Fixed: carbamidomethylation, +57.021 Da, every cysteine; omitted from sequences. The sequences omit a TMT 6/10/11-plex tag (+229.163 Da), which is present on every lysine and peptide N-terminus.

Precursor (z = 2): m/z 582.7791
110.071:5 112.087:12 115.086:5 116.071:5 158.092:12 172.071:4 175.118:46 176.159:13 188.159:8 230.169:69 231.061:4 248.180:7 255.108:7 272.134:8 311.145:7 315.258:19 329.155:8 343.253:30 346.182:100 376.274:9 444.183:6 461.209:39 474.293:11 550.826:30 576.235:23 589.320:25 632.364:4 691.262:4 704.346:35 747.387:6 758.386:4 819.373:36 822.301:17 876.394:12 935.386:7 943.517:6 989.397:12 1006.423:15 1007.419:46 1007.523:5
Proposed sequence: IMDDDGNR
Confidence: near certain, 99%
Elemental formula: C43[13C]4H78N13[15N]O18S | Error: -0.6 ppm | Backbone bonds with an ion: 7 of 7 | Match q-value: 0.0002 | Protein match: EF-hand domain-containing protein (NEMVEDRAFT_v1g193385, A7STK4) | Location: 50-57 | Protein's organism: Nematostella vectensis | Order taken from the database: none
Peak annotations: 175.12 y1; 346.18 y3; 461.21 y4; 576.24 y5; 691.26 y6; 822.30 y7; 343.25 b1; 474.29 b2; 589.32 b3; 704.35 b4; 819.37 b5; 876.39 b6; 158.09 y1-NH3; 272.13 y2-NH3; 329.16 y3-NH3; 444.18 y4-NH3; 315.26 a1; 172.07 int(GN); 231.06 int(DD); 112.09 imm R-NH3; 230.17 tag ion

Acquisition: Source organism: Nematostella vectensis. The study defines the extracellular matrix proteome (matrisome) of the sea anemone Nematostella vectensis and how it changes across life stages. Decellularized mesoglea from planula larvae (3 dpf), primary polyps (10 dpf) and adults was analysed in biological triplicates by TMT9plex quantitative proteomics with high pH fractionation. Recorded for this sample: material: decellularized mesoglea (extracellular matrix). Digestion was done with trypsin. Mass spectrometer: Q Exactive.